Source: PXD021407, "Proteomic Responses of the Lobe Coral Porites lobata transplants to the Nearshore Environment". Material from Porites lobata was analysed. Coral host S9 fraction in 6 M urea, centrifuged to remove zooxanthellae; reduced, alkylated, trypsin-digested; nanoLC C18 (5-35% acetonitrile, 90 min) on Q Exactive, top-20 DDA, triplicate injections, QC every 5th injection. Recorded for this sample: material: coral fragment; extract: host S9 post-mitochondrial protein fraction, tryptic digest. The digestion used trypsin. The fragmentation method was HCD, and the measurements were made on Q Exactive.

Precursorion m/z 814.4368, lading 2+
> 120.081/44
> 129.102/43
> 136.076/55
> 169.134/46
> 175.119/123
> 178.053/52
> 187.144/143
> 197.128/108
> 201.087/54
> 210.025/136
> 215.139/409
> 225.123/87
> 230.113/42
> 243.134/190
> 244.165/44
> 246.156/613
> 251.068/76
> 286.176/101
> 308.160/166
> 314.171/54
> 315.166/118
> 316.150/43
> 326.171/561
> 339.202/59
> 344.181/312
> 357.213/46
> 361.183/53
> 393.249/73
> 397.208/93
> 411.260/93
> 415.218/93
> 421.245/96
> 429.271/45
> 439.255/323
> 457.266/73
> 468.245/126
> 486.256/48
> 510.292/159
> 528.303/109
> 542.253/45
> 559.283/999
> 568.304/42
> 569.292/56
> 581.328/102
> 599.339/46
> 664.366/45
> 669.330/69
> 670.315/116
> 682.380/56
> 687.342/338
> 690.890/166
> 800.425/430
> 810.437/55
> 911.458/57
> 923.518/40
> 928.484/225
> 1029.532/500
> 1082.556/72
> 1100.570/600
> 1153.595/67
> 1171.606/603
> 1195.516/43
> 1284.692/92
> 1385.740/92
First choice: EITIAATQLQPTDAR
Estimated confidence: near certain, 99%
Modifications: none; Error: +0.8 ppm; Intensity explained: 79%; Bonds covered: 12 of 14; From protein: Aminopeptidase (PLOB_00050106, A0ABN8Q337); Protein positions: 180-194; Taxon: Porites lobata; Residues the ladder does not order: E1-I2, P11-T12
Assigned peaks: 175.119 -> y1 +R; 246.156 -> y2 +A; 361.183 -> y3 +D; 559.283 -> y5 +PT; 687.342 -> y6 +Q; 800.425 -> y7 +L; 928.484 -> y8 +Q; 1029.532 -> y9 +T; 1100.570 -> y10 +A; 1171.606 -> y11 +A; 1284.692 -> y12 +I; 1385.740 -> y13 +T; 243.134 -> b2 +EI; 344.181 -> b3 +T; 457.266 -> b4 +I; 528.303 -> b5 +A; 599.339 -> b6 +A; 542.253 -> y5-NH3; 669.330 -> y6-H2O; 670.315 -> y6-NH3; 911.458 -> y8-NH3; 1082.556 -> y10-H2O; 1153.595 -> y11-H2O; 225.123 -> b2-H2O; 326.171 -> b3-H2O; 439.255 -> b4-H2O; 510.292 -> b5-H2O; 581.328 -> b6-H2O; 682.380 -> b7-H2O; 810.437 -> b8-H2O; 923.518 -> b9-H2O; 215.139 -> a2; 429.271 -> a4; 230.113 -> internal TQ; 286.176 -> internal TIA; 339.202 -> internal LQP; 357.213 -> internal TIAA